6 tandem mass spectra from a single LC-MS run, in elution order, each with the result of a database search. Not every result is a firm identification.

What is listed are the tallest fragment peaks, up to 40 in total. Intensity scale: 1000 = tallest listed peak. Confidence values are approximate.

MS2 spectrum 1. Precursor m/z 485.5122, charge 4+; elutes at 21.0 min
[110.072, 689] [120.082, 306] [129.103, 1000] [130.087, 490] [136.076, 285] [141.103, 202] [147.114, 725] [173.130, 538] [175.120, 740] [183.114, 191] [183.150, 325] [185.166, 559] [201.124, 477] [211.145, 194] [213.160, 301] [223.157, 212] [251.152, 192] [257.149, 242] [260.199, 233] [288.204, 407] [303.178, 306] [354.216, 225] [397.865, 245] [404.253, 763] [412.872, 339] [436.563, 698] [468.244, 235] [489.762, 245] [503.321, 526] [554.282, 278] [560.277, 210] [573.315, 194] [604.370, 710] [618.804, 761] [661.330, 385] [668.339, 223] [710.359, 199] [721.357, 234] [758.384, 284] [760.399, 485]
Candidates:
1. HLRQEEK(cam)EEVTVGSLK (prob. 50%)
2. HLRQE(cam)EKEEVTVGSLK (prob. 10%)
3. HLRQEE(cam)KEEVTVGSLK (prob. 10%)
Same sequence; the site is what is uncertain.
Explained peaks, assuming the first:
| m/z | ion |
|---|---|
| 110.07 | immonium H |
| 129.10 | y1-H2O |
| 130.09 | y1-NH3 |
| 147.11 | y1 |
| 173.13 | internal VT-CO |
| 183.11 | internal VT-H2O |
| 201.12 | internal VT |
| 223.16 | a2 |
| 251.15 | b2 |
| 260.20 | y2 |
| 404.25 | y4 |
| 412.87 | b9+++ |
| 489.76 | b7++ |
| 503.32 | y5 |
| 554.28 | b8++ |
| 604.37 | y6 |
| 618.80 | b9++ |
| 668.34 | b10++ |
| 758.38 | y13-NH3++ |

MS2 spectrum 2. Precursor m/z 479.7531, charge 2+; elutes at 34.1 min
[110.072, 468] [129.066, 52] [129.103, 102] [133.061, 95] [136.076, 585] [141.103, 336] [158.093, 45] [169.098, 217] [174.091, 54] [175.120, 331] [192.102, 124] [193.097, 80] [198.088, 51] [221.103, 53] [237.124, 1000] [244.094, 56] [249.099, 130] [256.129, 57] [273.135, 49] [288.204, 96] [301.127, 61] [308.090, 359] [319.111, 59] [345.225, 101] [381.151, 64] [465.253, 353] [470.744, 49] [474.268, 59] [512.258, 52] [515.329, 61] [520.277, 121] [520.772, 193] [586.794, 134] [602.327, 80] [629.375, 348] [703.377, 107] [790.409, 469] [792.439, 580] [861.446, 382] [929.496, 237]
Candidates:
1. PASTQEGLR (prob. 99%)
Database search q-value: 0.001
Explained peaks:
| m/z | ion |
|---|---|
| 141.10 | a2 |
| 158.09 | y1-NH3 |
| 169.10 | b2 |
| 175.12 | y1 |
| 256.13 | b3 |
| 288.20 | y2 |
| 345.23 | y3 |
| 470.74 | prec-H2O++ |
| 474.27 | y4 |
| 602.33 | y5 |
| 703.38 | y6 |
| 790.41 | y7 |
| 861.45 | y8 |

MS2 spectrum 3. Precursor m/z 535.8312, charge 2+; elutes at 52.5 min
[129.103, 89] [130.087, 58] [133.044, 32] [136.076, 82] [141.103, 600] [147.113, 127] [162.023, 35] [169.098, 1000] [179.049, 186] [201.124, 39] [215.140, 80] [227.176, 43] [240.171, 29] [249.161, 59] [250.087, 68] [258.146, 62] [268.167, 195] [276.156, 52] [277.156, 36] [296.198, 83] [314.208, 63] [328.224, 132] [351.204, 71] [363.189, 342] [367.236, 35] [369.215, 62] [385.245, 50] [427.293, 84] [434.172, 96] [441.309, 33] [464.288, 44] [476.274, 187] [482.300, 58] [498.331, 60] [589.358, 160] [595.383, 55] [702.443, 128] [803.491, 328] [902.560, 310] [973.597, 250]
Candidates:
1. PAVTLLISEK (prob. 99%)
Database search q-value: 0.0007
Explained peaks:
| m/z | ion |
|---|---|
| 129.10 | y1-H2O |
| 130.09 | y1-NH3 |
| 141.10 | a2 |
| 147.11 | y1 |
| 169.10 | b2 |
| 201.12 | internal VT |
| 215.14 | internal TL |
| 227.18 | internal LL |
| 240.17 | a3 |
| 258.15 | y2-H2O |
| 268.17 | b3 |
| 276.16 | y2 |
| 296.20 | internal VTL-H2O |
| 314.21 | internal VTL |
| 328.22 | internal TLL |
| 351.20 | b4-H2O |
| 363.19 | y3 |
| 369.22 | b4 |
| 385.25 | internal AVTL |
| 427.29 | internal VTLL |
| 441.31 | internal TLLI |
| 464.29 | b5-H2O |
| 476.27 | y4 |
| 482.30 | b5 |
| 589.36 | y5 |
| 595.38 | b6 |
| 702.44 | y6 |
| 803.49 | y7 |
| 902.56 | y8 |
| 973.60 | y9 |

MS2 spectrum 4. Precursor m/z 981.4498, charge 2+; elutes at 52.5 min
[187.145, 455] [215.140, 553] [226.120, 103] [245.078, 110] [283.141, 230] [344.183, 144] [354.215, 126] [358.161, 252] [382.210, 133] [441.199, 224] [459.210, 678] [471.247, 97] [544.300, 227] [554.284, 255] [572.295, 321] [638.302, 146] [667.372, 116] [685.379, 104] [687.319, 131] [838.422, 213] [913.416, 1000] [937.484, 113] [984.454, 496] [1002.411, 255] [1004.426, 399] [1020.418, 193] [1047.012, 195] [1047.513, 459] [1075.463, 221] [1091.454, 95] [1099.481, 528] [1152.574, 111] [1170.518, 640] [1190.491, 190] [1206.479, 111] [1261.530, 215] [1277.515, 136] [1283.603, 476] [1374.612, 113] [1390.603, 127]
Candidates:
1. TLEDILADAP(ox)ESQNNC(cam)R (prob. 35%)
Explained peaks:
| m/z | ion |
|---|---|
| 187.15 | a2 |
| 215.14 | b2 |
| 344.18 | b3 |
| 358.16 | internal LED |
| 441.20 | b4-H2O |
| 459.21 | b4 |
| 471.25 | internal LEDI |
| 544.30 | a5 |
| 554.28 | b5-H2O |
| 572.30 | b5 |
| 667.37 | b6-H2O |
| 685.38 | b6 |
| 1002.41 | y8-H2O |
| 1020.42 | y8 |
| 1091.45 | y9 |
| 1206.48 | y10 |
| 1277.52 | y11 |
| 1390.60 | y12 |

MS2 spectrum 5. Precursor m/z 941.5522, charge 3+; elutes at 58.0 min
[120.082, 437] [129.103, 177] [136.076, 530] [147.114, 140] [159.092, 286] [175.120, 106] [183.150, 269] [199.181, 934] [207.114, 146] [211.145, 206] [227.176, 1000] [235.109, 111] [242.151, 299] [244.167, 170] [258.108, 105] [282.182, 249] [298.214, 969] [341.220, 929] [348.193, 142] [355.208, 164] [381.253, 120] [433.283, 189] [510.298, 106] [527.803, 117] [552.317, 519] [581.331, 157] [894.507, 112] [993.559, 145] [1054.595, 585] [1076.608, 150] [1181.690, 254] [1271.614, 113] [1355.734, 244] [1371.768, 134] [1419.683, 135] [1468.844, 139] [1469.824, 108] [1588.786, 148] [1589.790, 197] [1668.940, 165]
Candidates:
1. LIAYPIAVEALSLIYNK(cam)DLLPNPPK (prob. 35%)
Explained peaks:
| m/z | ion |
|---|---|
| 129.10 | y1-H2O |
| 136.08 | immonium Y |
| 147.11 | y1 |
| 183.15 | internal PI-CO |
| 199.18 | a2 |
| 207.11 | internal AY-CO |
| 211.15 | internal PI |
| 227.18 | b2 |
| 235.11 | internal AY |
| 244.17 | y2 |
| 282.18 | internal PIA |
| 298.21 | b3 |
| 341.22 | y3 |
| 348.19 | internal IAY |
| 381.25 | internal PIAV |
| 510.30 | internal PIAVE |
| 552.32 | y5 |
| 581.33 | internal PIAVEA |
| 1076.61 | y19++ |
| 1355.73 | y11 |
| 1668.94 | y14 |

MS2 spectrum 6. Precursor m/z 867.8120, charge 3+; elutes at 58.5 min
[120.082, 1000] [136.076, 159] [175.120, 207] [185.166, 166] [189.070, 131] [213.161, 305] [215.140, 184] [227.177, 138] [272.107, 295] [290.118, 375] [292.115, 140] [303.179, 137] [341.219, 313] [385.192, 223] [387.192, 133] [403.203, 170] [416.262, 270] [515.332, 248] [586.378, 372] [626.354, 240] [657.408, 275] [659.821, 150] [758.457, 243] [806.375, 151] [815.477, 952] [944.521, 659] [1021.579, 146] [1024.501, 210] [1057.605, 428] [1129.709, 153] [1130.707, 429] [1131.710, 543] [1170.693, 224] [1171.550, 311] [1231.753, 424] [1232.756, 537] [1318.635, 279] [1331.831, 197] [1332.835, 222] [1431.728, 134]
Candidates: not identified

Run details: Sample origin: Homo sapiens. The enzyme used for digestion was trypsin. The mass spectrometer used was Q Exactive, with HCD as the fragmentation method.